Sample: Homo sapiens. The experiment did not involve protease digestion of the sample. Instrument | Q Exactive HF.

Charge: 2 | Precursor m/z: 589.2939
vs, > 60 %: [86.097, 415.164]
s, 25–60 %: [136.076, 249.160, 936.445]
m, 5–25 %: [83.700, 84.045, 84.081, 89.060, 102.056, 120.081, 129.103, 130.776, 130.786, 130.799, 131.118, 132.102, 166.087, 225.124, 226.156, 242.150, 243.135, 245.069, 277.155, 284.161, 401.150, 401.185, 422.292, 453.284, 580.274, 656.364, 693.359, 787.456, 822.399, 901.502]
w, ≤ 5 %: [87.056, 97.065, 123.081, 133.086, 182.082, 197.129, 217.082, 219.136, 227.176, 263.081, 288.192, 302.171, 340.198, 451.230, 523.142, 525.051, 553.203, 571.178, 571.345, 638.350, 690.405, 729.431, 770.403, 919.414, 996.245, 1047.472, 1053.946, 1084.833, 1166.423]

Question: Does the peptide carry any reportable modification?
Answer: No modifications to list.

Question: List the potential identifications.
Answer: IQNELEREF
Estimated probability: 99%

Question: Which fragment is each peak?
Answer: y1+ (166.087) | y3+ (451.230) | y4+ (580.274) | y5+ (693.359) | y6+ (822.399) | y7+ (936.445) | b2+ (242.150) | y7-NH3+ (919.414) | y8-NH3+ (1047.472) | b2-NH3+ (225.124) | imm E-H2O (84.045) | imm L/I (86.097) | imm N (87.056) | imm E (102.056) | imm F (120.081)

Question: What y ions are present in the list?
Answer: y1, y3, y4, y5, y6 and y7.

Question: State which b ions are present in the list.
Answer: b2.

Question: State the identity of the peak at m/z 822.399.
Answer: The peak at m/z 822.399 is the ion y6+, which here means the last 6 residues (ELEREF), charge 1+.